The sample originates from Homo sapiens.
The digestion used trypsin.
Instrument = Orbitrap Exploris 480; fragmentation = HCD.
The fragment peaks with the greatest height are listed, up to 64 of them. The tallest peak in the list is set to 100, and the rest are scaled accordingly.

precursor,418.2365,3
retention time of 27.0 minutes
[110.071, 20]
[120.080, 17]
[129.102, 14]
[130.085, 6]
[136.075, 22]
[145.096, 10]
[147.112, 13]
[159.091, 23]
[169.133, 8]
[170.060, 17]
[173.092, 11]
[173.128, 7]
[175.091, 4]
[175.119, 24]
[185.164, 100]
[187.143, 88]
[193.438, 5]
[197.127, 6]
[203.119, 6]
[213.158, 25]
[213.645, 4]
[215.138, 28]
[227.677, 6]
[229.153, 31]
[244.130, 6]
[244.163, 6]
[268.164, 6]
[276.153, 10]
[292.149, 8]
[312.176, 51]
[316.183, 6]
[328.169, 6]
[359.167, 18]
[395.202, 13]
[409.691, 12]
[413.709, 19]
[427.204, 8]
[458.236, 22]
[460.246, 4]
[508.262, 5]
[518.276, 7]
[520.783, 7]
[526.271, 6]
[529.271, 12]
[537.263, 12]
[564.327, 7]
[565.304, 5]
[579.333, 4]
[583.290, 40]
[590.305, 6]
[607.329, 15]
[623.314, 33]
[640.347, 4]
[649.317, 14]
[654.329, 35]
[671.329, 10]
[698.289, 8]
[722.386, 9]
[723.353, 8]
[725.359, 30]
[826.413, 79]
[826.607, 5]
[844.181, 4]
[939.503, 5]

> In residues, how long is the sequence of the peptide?
It contains 12 residues.

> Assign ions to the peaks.
110.07,imm(H)
145.10,int. TA-CO
173.09,int. TA
175.12,y1+
185.16,a2+
187.14,int. TI-CO
197.13,int. TI-H2O
213.16,b2+
215.14,int. TI
244.13,int. TAA
292.15,y5++
312.18,y2+
316.18,int. TIT
413.71,y8++
427.20,y3+
508.26,y4-H2O+
520.78,y10++
526.27,y4+
583.29,y5+
654.33,y6+
725.36,y7+
826.41,y8+
939.50,y9+

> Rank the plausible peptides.
LVTITAAGVDHR, probability 99%

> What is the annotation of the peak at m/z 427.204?
That peak, m/z 427.204, is y3+: the last 3 residues (DHR), charge 1+.

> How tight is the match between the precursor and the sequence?
The deviation from the calculated m/z of 418.2385 is -4.7 ppm.

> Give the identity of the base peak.
The ion at m/z 185.164 is a2+, corresponding to the first 2 residues (LV), charge 1+, minus CO.

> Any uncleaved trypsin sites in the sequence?
Missed sites: 0.